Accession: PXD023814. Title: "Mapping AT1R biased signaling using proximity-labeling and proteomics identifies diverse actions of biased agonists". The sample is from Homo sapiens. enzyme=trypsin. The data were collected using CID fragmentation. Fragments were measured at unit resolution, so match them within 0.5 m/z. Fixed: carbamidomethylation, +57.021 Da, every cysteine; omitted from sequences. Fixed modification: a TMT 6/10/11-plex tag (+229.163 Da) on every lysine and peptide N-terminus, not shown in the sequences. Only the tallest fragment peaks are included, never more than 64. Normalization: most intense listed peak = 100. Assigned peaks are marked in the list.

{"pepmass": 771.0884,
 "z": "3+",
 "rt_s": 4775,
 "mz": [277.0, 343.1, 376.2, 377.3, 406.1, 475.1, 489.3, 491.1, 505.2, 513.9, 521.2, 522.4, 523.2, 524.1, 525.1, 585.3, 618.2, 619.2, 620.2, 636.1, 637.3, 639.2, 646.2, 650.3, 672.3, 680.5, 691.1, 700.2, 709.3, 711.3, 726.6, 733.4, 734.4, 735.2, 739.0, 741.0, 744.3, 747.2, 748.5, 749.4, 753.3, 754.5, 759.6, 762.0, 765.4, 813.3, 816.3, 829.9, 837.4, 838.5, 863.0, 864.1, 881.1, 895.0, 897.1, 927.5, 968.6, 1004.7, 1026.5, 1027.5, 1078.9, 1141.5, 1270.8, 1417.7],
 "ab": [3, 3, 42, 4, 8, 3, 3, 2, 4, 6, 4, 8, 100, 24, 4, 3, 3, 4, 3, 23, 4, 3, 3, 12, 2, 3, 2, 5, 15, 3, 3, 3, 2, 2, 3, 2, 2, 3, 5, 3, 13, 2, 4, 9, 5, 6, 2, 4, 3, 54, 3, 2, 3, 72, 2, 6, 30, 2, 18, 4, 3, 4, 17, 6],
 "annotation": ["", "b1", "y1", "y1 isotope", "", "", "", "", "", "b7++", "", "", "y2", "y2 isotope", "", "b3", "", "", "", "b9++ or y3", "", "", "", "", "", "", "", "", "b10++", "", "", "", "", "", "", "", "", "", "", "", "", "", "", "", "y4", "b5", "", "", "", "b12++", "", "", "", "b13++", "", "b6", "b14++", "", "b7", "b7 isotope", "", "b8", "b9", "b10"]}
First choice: ILEDLNVDEFEEIFK, very high, 99%
Modified residues: only the fixed ones; Share of listed intensity explained: 72%; Bonds covered: 12 of 14; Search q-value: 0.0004; Organism: Homo sapiens; Measured neutral mass: 2310.243 Da